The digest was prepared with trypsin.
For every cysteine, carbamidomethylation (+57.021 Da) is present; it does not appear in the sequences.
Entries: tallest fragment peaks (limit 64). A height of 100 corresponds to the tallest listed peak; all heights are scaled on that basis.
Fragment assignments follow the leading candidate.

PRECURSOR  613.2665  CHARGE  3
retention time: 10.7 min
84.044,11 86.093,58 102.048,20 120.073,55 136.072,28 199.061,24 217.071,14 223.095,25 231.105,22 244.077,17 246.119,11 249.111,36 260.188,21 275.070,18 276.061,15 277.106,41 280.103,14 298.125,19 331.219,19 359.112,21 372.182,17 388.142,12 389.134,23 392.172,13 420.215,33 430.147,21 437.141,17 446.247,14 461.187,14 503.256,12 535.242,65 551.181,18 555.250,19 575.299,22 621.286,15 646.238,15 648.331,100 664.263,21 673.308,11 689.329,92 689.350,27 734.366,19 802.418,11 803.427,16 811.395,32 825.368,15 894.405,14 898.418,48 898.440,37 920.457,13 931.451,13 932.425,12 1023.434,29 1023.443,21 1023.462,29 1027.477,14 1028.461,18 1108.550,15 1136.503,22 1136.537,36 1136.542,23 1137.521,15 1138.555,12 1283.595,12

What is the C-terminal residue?
Lysine, symbol K.

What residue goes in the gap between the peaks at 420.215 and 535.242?
Between the peaks lies a gap of 115.027, matching aspartate (D), for which the residue mass is 115.027.

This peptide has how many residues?
Peptide length = 14 residues.

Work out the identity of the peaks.
84.04 = immonium E-H2O | 86.09 = immonium L/I | 136.07 = immonium Y | 249.11 = a2 | 260.19 = y2 | 277.11 = b2 | 372.18 = b3-H2O | 392.17 = int YLD | 420.22 = y3 | 437.14 = int CFE | 535.24 = y4 | 551.18 = int NCFE | 646.24 = b5-H2O | 648.33 = y5 | 664.26 = b5 | 811.40 = y6 | 898.44 = y7 | 1027.48 = y8

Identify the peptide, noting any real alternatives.
EFINCFESYLDCIK
Assignment confidence: 0.99

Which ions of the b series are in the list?
b2 and b5.

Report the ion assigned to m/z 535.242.
For m/z 535.242, the assignment is y4: the last 4 residues (DCIK), charge 1+.

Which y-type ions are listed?
y2, y3, y4, y5, y6, y7 and y8.